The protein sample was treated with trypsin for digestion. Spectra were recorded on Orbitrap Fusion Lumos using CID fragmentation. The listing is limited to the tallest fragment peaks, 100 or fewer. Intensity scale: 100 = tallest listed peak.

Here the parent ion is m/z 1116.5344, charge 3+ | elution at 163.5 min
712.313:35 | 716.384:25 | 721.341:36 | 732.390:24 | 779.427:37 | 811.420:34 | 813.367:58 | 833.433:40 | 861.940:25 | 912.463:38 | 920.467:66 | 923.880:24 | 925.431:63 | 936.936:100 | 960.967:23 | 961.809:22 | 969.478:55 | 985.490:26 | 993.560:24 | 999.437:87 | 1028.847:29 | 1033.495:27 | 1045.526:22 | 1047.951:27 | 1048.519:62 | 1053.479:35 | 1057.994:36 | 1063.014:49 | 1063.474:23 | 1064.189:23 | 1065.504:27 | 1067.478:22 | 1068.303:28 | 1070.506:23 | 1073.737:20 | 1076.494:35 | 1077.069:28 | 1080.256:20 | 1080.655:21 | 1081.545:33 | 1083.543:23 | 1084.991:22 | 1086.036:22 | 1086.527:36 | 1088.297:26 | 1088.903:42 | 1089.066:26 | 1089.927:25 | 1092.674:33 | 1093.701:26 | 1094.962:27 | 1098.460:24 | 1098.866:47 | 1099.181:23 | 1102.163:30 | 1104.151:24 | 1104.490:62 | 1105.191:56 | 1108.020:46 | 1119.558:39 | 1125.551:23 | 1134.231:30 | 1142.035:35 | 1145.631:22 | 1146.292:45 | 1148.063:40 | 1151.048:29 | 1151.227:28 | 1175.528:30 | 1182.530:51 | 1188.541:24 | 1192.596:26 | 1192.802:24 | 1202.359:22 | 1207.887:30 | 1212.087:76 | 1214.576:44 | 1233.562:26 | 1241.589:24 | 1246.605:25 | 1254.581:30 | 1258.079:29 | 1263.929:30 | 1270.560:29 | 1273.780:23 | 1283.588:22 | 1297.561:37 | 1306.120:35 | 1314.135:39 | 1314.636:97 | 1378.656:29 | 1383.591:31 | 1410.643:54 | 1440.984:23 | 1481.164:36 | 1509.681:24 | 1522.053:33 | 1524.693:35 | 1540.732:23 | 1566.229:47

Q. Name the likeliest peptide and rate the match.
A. LSDYLEGFQEDLNTTFNQLAQSTSEQGLAK
Estimated probability: 99%

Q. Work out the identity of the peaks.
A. 1314.636 y24^2+i, 1212.087 y22^2, 920.467 y9, 925.431 b8, 1048.519 y10, 969.478 y18^2, 1410.643 b12, 1182.530 b10, 1148.063 y21^2, 833.433 y8, 1314.135 y24^2, 1119.558 y11, 912.463 y17^2, 1297.561 b11, 721.341 b6, 1524.693 b13, 1053.479 b9, 811.420 y15^2, 1378.656 y25^2, 861.940 y16^2, 732.390 y7, 1083.543 y20^2, 960.967 y18-NH3^2

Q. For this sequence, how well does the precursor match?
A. Computed m/z 1116.5353, giving -0.8 ppm error.

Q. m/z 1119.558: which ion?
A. That peak, m/z 1119.558, is y11: the last 11 residues (AQSTSEQGLAK), charge 1+.

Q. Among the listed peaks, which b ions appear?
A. b6, b8, b9, b10, b11, b12 and b13.